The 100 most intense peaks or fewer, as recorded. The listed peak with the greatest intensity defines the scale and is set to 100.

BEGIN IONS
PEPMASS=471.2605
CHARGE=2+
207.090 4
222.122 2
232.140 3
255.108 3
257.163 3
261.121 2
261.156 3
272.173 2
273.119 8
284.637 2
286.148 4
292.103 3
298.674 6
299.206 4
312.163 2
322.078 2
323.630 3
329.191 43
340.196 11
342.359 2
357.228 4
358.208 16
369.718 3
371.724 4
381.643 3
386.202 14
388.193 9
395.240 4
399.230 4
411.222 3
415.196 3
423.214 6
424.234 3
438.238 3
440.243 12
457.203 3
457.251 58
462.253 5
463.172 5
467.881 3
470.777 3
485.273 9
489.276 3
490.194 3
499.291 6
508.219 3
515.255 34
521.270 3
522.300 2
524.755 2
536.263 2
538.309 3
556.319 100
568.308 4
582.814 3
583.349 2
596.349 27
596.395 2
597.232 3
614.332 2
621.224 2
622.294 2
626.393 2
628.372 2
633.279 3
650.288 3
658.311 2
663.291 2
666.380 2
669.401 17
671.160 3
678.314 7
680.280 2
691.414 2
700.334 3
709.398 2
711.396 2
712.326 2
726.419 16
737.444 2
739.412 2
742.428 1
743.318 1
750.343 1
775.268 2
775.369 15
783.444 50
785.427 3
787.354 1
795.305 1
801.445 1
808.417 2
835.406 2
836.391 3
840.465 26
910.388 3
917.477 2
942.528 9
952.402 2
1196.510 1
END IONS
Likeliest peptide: TGGGLVQPGR - 99%
Modified residues: none; Chemical formula: C39H68N14O13; Monoisotopic mass: 940.5090 Da; Precursor mass error: -2.7 ppm; Explained intensity: 53%; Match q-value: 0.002; Neutral mass: 940.506 Da; Specificity: one end was not made by the enzyme; Stretches of unproven order: G9-R10
Identified fragments: 556.32: y5+, 457.25: y4+, 783.44: y8+, 329.19: y3+, 840.47: y9+, 669.40: y6+, 358.21: a5+, 726.42: y7+, 386.20: b5+, 485.27: b6+, 273.12: b4+, 462.25: precursor-H2O++, 232.14: y2+, 255.11: b4-H2O+, 312.16: y3-NH3+, 709.40: y7-NH3+

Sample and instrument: Sample from Rattus norvegicus. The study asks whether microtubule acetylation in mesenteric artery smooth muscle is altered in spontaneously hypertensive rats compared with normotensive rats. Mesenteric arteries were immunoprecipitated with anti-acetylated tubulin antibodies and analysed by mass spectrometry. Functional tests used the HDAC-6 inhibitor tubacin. Peptides were produced with trypsin as the protease. Mass spectrometer: timsTOF Pro. Fragment m/z values are singly charged equivalents where a charge could be assigned, and as recorded otherwise.